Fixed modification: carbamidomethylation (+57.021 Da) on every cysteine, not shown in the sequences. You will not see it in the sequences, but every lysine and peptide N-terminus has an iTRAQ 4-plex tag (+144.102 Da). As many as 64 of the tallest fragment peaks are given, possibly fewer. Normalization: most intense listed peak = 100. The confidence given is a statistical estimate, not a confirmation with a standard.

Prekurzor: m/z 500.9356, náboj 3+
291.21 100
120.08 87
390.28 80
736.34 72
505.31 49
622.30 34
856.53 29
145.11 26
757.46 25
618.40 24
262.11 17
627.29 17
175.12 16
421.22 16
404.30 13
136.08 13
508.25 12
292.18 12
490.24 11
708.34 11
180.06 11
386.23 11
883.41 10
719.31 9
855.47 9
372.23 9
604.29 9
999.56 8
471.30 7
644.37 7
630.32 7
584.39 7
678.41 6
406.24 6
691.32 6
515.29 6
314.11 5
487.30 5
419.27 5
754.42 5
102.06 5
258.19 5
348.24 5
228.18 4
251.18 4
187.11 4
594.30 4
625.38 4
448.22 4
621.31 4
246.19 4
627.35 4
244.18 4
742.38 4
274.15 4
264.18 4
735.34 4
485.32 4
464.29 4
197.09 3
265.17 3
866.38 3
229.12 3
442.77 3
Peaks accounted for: 291.21 y1, 390.28 y2, 505.31 y3, 618.40 y4, 292.18 b1, 421.22 b2, 508.25 b3, 622.30 b4, 736.34 b5, 883.41 b6, 487.30 y3-H2O, 490.24 b3-H2O, 604.29 b4-H2O, 719.31 b5-NH3, 866.38 b6-NH3, 264.18 a1, 594.30 a4, 708.34 a5, 229.12 int LD, 102.06 imm(E), 120.08 imm(F), 145.11 whole tag
Best match: FESNNFLDVK
Chance of being right: 0.99
Calculated monoisotopic mass: 1499.7864 Da; Error: -0.9 ppm; Share of listed intensity explained: 65%; Bonds covered: 9 of 9; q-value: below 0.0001; Measured neutral mass: 1499.785 Da; Order not fixed by the main ion series: none

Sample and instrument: Sample species: Mus musculus. Conditions of this sample: material: sperm; itraq mix: Cmtm4 knockout and wild type. Peptides were produced with trypsin as the protease. Instrument for these spectra: Q Exactive.